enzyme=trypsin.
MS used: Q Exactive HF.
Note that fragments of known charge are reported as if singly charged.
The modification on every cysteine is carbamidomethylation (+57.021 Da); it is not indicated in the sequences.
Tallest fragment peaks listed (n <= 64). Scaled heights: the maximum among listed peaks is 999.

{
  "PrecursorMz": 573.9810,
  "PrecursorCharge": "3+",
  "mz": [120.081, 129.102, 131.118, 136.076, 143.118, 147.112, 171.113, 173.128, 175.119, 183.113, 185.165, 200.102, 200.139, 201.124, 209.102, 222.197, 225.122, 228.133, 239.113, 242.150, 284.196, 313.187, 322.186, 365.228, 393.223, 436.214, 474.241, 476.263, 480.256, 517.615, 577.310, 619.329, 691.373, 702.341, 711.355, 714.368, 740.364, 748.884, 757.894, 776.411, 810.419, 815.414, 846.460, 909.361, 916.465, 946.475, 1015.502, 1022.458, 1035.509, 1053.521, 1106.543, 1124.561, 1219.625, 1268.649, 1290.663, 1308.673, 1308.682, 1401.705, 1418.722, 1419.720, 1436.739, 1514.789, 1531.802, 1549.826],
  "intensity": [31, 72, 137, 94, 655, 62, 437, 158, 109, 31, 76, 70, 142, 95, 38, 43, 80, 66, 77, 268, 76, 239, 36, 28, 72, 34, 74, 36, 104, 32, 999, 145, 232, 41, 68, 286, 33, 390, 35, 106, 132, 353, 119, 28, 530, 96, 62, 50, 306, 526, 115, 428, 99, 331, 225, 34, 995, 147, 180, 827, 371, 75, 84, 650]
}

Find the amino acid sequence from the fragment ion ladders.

The 3+ precursor at m/z 573.9810 corresponds to a neutral mass of 1718.921 Da.

In the y series, reading runs from the C-terminus and begins at water plus a proton (19.018):
y1 175.119: +156.101 = R
y2 322.186: +147.067 = F
y3 393.223: +71.037 = A
y4 480.256: +87.033 = S
y5 577.310: +97.054 = P
y6 714.368: +137.058 = H
y7 815.414: +101.046 = T
y8 916.465: +101.051 = T
y9 1053.521: +137.056 = H
y10 1124.561: +71.040 = A
y12 1308.682: +184.121 = a gap consistent with A + L/I
y13 1436.739: +128.057 = Q
y14 1549.826: +113.087 = L/I
From the last y ion to the intact peptide (MH+): 170.10 = a gap consistent with A + V, or G + L/I

b series, read from the N-terminus, starting from a proton (1.007):
b2 171.113: +170.106 = a gap consistent with A + V, or G + L/I
b3 284.196: +113.083 = L/I

From these steps alone: {170.106}LQ{184.121}AHTTHPSAFR. Each L may be isoleucine.

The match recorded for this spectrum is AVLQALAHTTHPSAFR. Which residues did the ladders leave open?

170.106: AV, 170.106 by calculation
184.121: AL, 184.121 by calculation
Whole peptide: calculated 1718.922 Da, measured 1718.921.

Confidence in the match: confident, 99%
Peak labels: 175.119: y1; 322.186: y2; 393.223: y3; 480.256: y4; 577.310: y5; 714.368: y6; 815.414: y7; 916.465: y8; 1053.521: y9; 1124.561: y10; 619.329: y11^2; 1308.682: y12; 1436.739: y13; 1549.826: y14; 171.113: b2; 284.196: b3; 1035.509: y9-H2O; 1106.543: y10-H2O; 1219.625: y11-H2O; 1290.663: y12-H2O; 1418.722: y13-H2O; 1419.720: y13-NH3; 1531.802: y14-H2O; 691.373: b14-NH3^2; 143.118: a2; 200.102: QA internal; 209.102: AH internal; 239.113: HT internal; 242.150: LQ internal; 313.187: LQA internal; 120.081: imm(F)